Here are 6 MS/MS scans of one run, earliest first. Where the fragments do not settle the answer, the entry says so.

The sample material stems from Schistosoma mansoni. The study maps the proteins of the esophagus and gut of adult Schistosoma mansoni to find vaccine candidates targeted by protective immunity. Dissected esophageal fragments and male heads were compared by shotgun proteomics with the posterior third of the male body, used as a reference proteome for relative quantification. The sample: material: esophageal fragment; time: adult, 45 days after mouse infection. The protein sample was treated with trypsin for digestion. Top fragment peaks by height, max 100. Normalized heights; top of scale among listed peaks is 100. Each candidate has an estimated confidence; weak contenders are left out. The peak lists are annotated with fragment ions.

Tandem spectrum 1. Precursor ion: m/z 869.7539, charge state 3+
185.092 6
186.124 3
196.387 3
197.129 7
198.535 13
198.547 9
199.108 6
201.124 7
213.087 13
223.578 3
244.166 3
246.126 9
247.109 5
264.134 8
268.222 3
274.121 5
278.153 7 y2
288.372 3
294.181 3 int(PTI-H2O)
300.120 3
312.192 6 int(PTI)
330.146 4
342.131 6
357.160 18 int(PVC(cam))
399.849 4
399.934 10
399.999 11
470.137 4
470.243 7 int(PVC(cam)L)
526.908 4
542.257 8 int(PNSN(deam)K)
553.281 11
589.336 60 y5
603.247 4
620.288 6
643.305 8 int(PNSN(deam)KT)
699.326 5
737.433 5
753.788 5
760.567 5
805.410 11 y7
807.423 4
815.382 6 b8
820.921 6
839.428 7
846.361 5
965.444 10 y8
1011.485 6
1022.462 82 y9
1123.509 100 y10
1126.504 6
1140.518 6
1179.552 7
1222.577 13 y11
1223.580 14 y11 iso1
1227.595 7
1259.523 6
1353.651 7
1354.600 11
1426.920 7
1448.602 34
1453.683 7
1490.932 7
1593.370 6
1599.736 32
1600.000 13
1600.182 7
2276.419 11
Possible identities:
* ATPNSN(deam)KTPVC(cam)LTVTGC(cam)SEPTIMK: possible, 45%
* ATPN(deam)SNKTPVC(cam)LTVTGC(cam)SEPTIMK: possible, 40%
Protein's organism: Schistosoma mansoni

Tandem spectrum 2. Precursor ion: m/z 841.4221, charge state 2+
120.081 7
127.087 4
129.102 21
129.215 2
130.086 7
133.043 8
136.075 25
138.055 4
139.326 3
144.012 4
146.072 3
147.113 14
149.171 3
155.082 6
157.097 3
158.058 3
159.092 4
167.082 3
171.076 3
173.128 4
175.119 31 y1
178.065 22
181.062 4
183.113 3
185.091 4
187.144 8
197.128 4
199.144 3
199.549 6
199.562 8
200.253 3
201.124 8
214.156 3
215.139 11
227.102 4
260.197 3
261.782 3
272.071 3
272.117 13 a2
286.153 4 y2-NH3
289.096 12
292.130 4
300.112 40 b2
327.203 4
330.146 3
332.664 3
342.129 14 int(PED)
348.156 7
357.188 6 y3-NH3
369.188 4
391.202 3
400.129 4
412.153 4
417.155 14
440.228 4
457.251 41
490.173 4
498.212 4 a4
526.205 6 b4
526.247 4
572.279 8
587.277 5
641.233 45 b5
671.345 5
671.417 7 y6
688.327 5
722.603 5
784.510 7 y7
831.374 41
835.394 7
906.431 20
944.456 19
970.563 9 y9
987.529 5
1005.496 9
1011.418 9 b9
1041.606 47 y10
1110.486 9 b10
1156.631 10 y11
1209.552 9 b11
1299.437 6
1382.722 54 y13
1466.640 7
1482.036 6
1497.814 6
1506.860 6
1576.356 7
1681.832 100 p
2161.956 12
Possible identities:
* C(pyrocam)RPEDAGEIVVVAQR: likely, 75%

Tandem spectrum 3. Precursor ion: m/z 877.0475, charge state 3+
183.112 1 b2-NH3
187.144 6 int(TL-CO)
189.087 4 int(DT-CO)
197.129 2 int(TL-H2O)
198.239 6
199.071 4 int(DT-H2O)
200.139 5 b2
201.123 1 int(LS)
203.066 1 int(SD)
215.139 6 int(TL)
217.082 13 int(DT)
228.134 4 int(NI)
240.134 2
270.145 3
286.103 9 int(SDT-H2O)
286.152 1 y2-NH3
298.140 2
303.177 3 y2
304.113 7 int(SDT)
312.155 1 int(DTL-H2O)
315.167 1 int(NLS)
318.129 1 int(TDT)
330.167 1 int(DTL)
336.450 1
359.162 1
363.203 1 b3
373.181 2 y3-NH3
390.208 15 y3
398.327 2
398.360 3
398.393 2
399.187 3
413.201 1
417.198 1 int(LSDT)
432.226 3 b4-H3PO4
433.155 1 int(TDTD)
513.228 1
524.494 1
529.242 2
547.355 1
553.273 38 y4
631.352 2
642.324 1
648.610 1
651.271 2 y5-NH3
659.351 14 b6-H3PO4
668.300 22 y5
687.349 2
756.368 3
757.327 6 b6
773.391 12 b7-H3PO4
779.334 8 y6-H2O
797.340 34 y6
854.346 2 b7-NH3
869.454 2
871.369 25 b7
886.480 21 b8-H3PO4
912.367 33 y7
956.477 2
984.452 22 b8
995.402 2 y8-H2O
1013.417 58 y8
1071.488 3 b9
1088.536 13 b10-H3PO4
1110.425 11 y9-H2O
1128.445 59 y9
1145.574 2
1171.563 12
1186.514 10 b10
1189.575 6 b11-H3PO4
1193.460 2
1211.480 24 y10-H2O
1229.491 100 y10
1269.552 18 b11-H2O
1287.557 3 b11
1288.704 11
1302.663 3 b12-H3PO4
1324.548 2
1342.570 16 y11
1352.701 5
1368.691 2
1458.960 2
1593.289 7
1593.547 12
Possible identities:
* KAYS(ph)NINLSDTLTDTDEDYSQR: confident, 98%
Calculated monoisotopic mass: 2628.1229 Da | Mass error: -0.8 ppm | Bonds covered: 17 of 21 | Protein's organism: Schistosoma mansoni

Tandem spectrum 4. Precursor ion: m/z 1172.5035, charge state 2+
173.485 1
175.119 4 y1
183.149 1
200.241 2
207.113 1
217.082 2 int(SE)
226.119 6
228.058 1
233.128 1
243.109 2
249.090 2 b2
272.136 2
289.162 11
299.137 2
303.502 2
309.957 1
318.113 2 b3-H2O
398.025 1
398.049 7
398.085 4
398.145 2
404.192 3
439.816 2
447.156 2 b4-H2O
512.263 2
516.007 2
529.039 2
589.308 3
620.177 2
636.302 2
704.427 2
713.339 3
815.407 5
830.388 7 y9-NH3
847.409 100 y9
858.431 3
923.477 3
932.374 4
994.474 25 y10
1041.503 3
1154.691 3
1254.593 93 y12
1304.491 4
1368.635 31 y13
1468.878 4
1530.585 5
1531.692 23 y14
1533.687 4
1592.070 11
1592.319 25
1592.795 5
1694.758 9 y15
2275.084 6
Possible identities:
* TM(ox)SEGQYYNPYFPGGGIGM(diox)AR: unlikely, 35%

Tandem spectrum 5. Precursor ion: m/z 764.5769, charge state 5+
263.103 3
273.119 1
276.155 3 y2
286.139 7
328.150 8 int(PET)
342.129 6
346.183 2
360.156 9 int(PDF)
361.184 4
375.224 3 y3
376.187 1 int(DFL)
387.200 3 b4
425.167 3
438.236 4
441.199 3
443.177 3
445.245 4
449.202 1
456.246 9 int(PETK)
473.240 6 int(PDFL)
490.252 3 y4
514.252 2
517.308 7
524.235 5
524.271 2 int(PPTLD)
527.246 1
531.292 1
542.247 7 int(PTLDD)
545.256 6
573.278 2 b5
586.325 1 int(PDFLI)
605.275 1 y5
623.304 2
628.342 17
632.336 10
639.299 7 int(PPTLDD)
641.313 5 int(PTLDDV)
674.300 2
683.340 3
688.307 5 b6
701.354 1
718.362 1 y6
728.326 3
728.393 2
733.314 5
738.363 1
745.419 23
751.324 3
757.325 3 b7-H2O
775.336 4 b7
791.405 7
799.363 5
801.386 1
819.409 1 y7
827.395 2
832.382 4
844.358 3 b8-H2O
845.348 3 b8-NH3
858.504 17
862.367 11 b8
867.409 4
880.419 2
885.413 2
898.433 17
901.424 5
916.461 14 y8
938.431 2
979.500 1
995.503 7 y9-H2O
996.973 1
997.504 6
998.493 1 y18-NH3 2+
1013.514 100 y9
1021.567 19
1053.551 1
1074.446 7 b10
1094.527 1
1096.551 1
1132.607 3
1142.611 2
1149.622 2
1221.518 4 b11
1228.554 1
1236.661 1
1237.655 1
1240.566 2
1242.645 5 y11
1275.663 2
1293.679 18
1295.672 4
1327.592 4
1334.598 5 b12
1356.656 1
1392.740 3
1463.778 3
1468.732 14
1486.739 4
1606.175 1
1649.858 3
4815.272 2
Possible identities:
* GSNKWDSSPDFLINLEKDTAEPETKPPTLDDVEK at M+3: probable, 85%
* GSNKWDSSPDFLIN(deam)LEKDTAEPETKPPTLDDVEK at M+2: unlikely, 10%
A deamidated peptide is hard to tell from a heavier isotope of the unmodified one.
Calculated monoisotopic mass: 3814.8425 Da | Bonds covered: 17 of 33

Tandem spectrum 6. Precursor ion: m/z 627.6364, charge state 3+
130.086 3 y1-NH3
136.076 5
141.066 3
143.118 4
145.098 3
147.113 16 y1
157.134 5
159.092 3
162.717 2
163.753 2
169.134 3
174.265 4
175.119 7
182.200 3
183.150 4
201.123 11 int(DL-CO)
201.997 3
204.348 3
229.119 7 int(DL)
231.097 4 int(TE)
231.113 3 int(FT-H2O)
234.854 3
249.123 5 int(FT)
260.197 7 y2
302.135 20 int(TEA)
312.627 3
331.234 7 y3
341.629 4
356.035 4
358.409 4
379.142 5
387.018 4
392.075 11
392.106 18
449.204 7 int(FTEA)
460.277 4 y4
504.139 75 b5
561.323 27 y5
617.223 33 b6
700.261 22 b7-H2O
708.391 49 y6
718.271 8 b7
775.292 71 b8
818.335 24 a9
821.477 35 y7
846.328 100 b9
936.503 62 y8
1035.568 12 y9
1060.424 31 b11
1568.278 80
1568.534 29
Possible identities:
* M(ox)S(-h2o)DGDLTGAVDLFTEAIK: unlikely, 30%
* M(ox)SDGD(-h2o)LTGAVDLFTEAIK: unlikely, 25%
* M(ox)SD(-h2o)GDLTGAVDLFTEAIK: unlikely, 25%
These differ only in where the modification sits.
Protein's organism: Schistosoma mansoni